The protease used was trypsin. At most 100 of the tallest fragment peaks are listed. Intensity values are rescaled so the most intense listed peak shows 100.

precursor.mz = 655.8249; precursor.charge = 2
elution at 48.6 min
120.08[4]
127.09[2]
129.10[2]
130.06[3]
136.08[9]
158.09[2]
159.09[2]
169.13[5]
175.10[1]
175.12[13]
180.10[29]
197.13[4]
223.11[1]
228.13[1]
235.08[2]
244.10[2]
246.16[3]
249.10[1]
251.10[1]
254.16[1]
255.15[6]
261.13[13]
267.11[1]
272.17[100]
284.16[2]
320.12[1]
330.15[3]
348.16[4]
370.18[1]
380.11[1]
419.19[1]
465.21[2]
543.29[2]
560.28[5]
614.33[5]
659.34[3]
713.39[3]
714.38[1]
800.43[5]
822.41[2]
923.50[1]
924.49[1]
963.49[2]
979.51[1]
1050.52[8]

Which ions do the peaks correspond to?
136.08: Y immonium, 158.09: y1-NH3, 175.12: y1, 197.13: b2-CH4SO, 223.11: int. SY-CO, 228.13: int. VAG, 235.08: int. M[+15.9949]S, 251.10: int. SY, 254.16: y2-H2O, 255.15: y2-NH3, 261.13: b2, 272.17: y2, 284.16: b3-CH4SO, 330.15: b3-H2O, 348.16: b3, 543.29: y5, 614.33: y6, 713.39: y7, 800.43: y8, 963.49: y9, 1050.52: y10

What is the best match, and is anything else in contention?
{"LM[+15.9949]SYSVAGVDPR": "confident, 99%"}